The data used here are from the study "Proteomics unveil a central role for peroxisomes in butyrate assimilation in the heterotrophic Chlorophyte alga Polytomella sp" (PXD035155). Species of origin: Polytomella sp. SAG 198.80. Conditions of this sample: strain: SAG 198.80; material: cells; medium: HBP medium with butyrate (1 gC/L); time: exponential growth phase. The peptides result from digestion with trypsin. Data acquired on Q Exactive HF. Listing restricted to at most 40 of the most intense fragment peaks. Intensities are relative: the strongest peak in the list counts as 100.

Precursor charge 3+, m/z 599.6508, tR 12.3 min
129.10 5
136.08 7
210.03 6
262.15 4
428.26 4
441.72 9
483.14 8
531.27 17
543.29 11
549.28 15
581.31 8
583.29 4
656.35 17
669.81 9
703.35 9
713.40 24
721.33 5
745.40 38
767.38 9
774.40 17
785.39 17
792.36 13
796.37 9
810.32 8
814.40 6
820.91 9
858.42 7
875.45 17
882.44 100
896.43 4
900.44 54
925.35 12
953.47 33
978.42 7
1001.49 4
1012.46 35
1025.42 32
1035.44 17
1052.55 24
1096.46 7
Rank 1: HVAPGSPVVAPENNPGVR
Estimated confidence: highly likely, 90%
Modified residues: none; Monoisotopic mass: 1795.9329 Da; Precursor error: -1.3 ppm; Share of listed intensity explained: 44%; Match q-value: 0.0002; Source protein: Fe2OG dioxygenase domain-containing protein (PPAR00522_LOCUS21696, A0A7S0YTG5); Location: 49-66; Order taken from the database: H1-S6, P7-V8, P15-R18
Fragment ions:
m/z 428.26: y4
m/z 441.72: y8^2
m/z 531.27: b6-H2O
m/z 549.28: b6
m/z 656.35: y6
m/z 745.40: b8
m/z 767.38: y7-H2O
m/z 785.39: y7
m/z 882.44: y8
m/z 953.47: y9
m/z 1052.55: y10